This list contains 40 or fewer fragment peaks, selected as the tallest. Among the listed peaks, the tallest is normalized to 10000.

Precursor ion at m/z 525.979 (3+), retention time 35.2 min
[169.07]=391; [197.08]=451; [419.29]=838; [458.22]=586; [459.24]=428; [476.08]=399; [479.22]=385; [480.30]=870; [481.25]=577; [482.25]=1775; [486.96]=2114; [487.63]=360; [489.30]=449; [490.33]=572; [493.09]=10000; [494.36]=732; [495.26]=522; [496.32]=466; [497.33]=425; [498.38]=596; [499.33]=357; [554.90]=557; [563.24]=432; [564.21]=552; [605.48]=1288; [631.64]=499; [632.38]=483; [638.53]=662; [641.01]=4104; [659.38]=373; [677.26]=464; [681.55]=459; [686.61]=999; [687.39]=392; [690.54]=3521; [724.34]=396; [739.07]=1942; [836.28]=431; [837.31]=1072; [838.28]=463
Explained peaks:
659.38	y6
554.90	y11 2+
605.48	y12 2+
641.01	y13 2+
690.54	y14 2+
739.07	y15 2+
493.09	y15 3+
197.08	b2
638.53	b7
169.07	a2
Proposed sequence: VPVATVAAAHAALKEK
Reliability: near certain, 99%
Bonds covered: 7 of 15
Residues whose order the peaks leave open: V6-A7, A8-H10, A11-K16

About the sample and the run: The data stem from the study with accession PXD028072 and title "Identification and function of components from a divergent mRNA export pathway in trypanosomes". The specimen is from Trypanosoma cruzi Dm28c. The sample was digested using trypsin. Acquisition instrument: LTQ Orbitrap XL ETD. MS2 resolution: low (0.5 m/z tolerance).